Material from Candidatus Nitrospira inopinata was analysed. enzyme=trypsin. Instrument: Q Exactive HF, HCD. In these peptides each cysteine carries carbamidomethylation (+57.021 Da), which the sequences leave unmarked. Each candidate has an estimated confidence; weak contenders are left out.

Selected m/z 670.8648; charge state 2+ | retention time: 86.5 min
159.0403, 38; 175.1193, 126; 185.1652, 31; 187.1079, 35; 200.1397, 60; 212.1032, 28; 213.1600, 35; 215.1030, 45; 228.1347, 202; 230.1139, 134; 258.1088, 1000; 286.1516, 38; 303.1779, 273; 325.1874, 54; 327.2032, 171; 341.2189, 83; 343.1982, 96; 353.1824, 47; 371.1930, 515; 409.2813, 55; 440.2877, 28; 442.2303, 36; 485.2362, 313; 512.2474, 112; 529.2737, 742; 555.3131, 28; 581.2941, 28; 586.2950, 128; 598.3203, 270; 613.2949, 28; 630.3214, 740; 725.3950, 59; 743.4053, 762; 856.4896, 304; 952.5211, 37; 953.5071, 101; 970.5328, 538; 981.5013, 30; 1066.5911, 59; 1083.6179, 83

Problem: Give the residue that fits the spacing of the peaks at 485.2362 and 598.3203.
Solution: It works out to 113.0841, which fits leucine or isoleucine (L/I) (residue mass 113.0841).

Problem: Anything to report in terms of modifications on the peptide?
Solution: Yes, it has carbamylation on the N-terminus.

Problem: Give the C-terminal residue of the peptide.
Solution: R, arginine.

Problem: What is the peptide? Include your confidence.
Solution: [+43.0058]-DVLNLLTPEQR
Posterior probability: 85%
Other possibilities: none found

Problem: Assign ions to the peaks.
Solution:
159.0403 b1
175.1193 y1
185.1652 int(VL-CO)
200.1397 int(LN-CO)
213.1600 int(VL)
228.1347 int(LN)
230.1139 a2
258.1088 b2
286.1516 y2-NH3
303.1779 y2
327.2032 int(VLN)
341.2189 int(LNL)
343.1982 a3
353.1824 b3-H2O
371.1930 b3
440.2877 int(VLNL)
485.2362 b4
512.2474 y4-NH3
529.2737 y4
581.2941 b5-NH3
598.3203 b5
613.2949 y5-NH3
630.3214 y5
725.3950 y6-H2O
743.4053 y6
856.4896 y7
952.5211 y8-H2O
953.5071 y8-NH3
970.5328 y8
1066.5911 y9-NH3
1083.6179 y9

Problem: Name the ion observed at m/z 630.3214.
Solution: The peak at m/z 630.3214 is assigned to y5, which represents the last 5 residues (TPEQR), charge 1+.

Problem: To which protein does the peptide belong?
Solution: Periplasmic heavy metal sensor (NITINOP_2655, A0A0S4KYV7), residues 140 to 150.

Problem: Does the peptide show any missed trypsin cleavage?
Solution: No.